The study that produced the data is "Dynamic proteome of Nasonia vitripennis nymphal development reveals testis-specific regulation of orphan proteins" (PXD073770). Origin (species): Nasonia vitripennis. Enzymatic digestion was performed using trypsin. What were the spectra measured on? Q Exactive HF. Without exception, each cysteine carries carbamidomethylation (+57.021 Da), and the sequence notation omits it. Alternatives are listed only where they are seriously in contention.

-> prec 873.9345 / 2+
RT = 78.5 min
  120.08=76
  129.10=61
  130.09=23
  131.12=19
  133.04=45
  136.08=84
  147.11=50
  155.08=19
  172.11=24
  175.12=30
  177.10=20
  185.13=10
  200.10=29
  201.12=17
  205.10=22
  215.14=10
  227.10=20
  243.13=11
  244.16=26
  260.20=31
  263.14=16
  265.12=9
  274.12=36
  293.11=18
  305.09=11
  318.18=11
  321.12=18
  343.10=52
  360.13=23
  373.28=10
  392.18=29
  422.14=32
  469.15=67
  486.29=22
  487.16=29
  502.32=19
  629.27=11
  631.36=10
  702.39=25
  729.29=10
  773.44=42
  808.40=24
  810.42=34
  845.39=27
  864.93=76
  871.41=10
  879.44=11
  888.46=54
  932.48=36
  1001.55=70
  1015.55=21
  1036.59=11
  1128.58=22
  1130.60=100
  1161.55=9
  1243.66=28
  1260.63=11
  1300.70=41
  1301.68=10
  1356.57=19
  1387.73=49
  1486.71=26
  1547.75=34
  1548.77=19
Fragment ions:
mz,ion
147.11,y1 +K
260.20,y2 +I
373.28,y3 +L
502.32,y4 +E
631.36,y5 +E
702.39,y6 +A
773.44,y7 +A
888.46,y8 +D
1001.55,y9 +L
1130.60,y10 +E
1243.66,y11 +L
1300.70,y12 +G
1387.73,y13 +S
1547.75,y14 +C
200.10,b2 +QA
360.13,b3 +C
129.10,y1-H2O
130.09,y1-NH3
343.10,b3-NH3
487.16,b5-NH3
729.29,b7-NH3
1356.57,b13-H2O
172.11,a2
864.93,precursor-H2O²⁺
215.14,internal LE-CO
243.13,internal LE
305.09,internal CSG
133.04,C(cam) immonium
Best candidate: QACSGLELDAAEELIK, firm, 99%
Chemical formula: C73H123N19O28S
Calculated monoisotopic mass: 1745.8506 Da
Intensity explained: 53%
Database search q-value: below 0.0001